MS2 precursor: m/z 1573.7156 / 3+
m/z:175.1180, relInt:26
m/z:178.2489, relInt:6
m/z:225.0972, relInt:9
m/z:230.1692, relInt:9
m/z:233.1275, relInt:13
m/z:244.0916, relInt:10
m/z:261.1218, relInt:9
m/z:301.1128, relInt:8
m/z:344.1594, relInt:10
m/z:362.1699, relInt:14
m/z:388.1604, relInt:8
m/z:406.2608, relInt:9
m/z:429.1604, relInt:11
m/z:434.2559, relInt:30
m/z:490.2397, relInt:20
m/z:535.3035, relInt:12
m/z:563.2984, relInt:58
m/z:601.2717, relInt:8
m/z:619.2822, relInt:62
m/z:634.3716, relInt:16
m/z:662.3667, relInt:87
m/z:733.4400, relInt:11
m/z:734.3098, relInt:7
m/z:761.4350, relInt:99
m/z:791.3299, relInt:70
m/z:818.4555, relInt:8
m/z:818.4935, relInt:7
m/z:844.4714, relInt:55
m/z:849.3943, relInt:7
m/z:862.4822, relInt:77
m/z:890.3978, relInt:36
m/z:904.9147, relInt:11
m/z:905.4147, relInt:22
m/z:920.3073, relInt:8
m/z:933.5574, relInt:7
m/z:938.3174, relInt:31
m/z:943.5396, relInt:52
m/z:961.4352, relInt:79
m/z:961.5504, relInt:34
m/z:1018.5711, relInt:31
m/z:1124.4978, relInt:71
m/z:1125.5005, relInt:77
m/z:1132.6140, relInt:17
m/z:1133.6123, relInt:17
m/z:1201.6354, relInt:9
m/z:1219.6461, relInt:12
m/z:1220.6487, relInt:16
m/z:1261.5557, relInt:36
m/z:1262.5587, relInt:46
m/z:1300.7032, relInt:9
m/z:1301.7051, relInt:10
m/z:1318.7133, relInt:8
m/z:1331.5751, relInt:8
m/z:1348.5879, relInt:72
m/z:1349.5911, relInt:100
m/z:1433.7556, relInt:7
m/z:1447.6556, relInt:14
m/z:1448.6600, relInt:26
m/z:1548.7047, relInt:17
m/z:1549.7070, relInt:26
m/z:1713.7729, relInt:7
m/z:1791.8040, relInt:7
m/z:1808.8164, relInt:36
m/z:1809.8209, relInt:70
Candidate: (tmtpro)-EEVVTVGNSVNEGLNQPTDDSC(cam)FDPYTVSHYAVGDEWER (confident)
Modifications: a TMTpro tag on the N-terminus and carbamidomethylation on C22 | Molecular formula: C197[13C]7H301N51[15N]2O74S | Matched intensity: 93% | Bond coverage: 23 of 38 | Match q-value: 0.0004 | Protein: Fibronectin (FN1, P02751) | Residues: 2276-2314 | Neutral mass: 4718.125 Da
Fragment matches: y1+ = 175.1180, y3+ = 490.2397, y4+ = 619.2822, y5+ = 734.3098, y6+ = 791.3299, y7+ = 890.3978, y8+ = 961.4352, y9+ = 1124.4978, y10+ = 1261.5557, y11+ = 1348.5879, y12+ = 1447.6556, y13+ = 1548.7047, y15+ = 1808.8164, y15++ = 904.9147, b1+ = 434.2559, b2+ = 563.2984, b3+ = 662.3667, b4+ = 761.4350, b5+ = 862.4822, b6+ = 961.5504, b7+ = 1018.5711, b8+ = 1132.6140, b9+ = 1219.6461, b10+ = 1318.7133, y4-H2O+ = 601.2717, y15-NH3+ = 1791.8040, b5-H2O+ = 844.4714, b6-H2O+ = 943.5396, b9-H2O+ = 1201.6354, b10-H2O+ = 1300.7032, a1+ = 406.2608, a2+ = 535.3035, a3+ = 634.3716, a4+ = 733.4400, a6+ = 933.5574, internal SH = 225.0972, internal PY-CO = 233.1275, internal NE = 244.0916, internal PY = 261.1218, internal NEG = 301.1128, internal PYT-H2O = 344.1594, internal PYT = 362.1699, internal SHY = 388.1604, internal PTDD = 429.1604, y15++ isotope = 905.4147, y9+ isotope = 1125.5005, b8+ isotope = 1133.6123, b9+ isotope = 1220.6487, y10+ isotope = 1262.5587, b10-H2O+ isotope = 1301.7051, y11+ isotope = 1349.5911, y13+ isotope = 1549.7070, y15+ isotope = 1809.8209

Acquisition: Origin (species): Homo sapiens. Experimental condition: strain: IMR-90; material: lung fibroblast culture supernatant (secretome); method: TMT multiplexed, Orbitrap Fusion Lumos; extract: tryptic peptides. The sample was digested using trypsin.